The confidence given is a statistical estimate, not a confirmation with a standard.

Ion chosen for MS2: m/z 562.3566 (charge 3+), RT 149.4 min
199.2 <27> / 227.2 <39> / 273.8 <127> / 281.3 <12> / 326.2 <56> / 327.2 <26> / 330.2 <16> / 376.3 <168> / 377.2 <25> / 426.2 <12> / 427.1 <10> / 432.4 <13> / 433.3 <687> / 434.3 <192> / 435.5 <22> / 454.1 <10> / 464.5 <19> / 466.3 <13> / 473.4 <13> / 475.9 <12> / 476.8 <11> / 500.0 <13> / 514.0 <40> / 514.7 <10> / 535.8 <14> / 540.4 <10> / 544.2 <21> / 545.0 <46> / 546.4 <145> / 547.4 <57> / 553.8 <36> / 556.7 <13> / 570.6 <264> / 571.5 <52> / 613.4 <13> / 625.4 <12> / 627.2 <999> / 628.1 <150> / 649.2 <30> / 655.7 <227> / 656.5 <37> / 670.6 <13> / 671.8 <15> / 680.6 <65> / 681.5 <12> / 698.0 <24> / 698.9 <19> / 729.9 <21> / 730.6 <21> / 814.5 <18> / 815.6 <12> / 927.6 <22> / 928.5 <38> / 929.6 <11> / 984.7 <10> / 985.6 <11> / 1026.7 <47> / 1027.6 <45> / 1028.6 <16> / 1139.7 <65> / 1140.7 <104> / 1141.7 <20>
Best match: LLVPTQFVGAIIGK[TMT6plex]
Estimated probability: 90%
Alternatives: ILVPTQFVGAIIGK[TMT6plex], probability 5%
These differ only by I and L, which have the same mass.
Modifications: a TMT 6/10/11-plex tag on K14; Elemental formula: C78[13C]4H138N17[15N]O19; Calculated mass: 1684.0490 Da; Mass error: -0.6 ppm; Matched intensity: 76%
Peaks accounted for, taking the likeliest candidate:
376.3: y1 +K[TMT6plex]
433.3: y2 +G
546.4: y3 +I
273.8: y3^2+
730.6: y5 +AI
680.6: y11^2+
729.9: y12^2+ +V
227.2: b2 +LL
326.2: b3 +V
1026.7: b10
514.0: b10^2+
1139.7: b11 +I
570.6: b11^2+
627.2: b12^2+ +I
655.7: b13^2+ +G
199.2: a2
377.2: y1 13C
434.3: y2 13C
547.4: y3 13C

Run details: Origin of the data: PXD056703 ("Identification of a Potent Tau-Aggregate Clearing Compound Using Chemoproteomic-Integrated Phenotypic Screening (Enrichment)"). Organism(s): Homo sapiens. Chemoproteomic target identification for a tau-aggregate clearing compound: SH-SY5Y cells were treated with photoaffinity/alkyne probe compounds with or without excess competitor compound, and probe-labelled proteins were enriched and quantified by TMT multiplexing. The study aims to find the protein targets (e.g. ER thioredoxin-domain proteins) that mediate tau aggregate clearance. Sample details: strain: SH-SY5Y; material: cell lysate; extract: streptavidin enrichment of probe-labelled proteins. Proteins were proteolysed with trypsin. MS2 spectra: CID, acquired on Orbitrap Fusion Lumos. Fragment masses are of low resolution, good to about 0.5 m/z.